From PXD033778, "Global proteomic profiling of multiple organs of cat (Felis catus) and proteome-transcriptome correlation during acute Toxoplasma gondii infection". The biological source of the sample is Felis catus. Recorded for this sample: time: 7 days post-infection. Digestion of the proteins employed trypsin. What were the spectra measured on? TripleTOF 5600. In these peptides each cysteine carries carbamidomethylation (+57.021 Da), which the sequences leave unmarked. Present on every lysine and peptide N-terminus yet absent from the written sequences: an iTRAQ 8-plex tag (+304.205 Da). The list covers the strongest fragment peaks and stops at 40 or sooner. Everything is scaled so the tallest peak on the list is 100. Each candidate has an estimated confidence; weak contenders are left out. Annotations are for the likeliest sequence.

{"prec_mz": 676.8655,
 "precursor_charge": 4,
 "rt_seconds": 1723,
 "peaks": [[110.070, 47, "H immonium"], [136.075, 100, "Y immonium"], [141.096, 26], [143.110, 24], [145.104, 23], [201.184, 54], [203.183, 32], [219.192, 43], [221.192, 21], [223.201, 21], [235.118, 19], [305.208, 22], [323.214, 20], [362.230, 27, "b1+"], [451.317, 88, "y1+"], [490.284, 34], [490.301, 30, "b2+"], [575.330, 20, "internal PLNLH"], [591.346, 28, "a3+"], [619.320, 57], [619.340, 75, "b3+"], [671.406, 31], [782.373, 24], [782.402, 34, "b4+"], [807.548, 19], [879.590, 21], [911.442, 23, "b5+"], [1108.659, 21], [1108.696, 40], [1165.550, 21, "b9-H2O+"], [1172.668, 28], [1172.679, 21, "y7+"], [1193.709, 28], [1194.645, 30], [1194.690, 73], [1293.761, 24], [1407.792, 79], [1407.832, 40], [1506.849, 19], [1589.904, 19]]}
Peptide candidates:
1) GQEYEAGGSVIHPLNLHM[Oxidation]K (prob. 90%)
Mods: oxidation on M18
Error: +2.4 ppm
Matched intensity: 37%
Bond coverage: 7 of 18
Order not shown by the fragments: A6-H12, P13-M18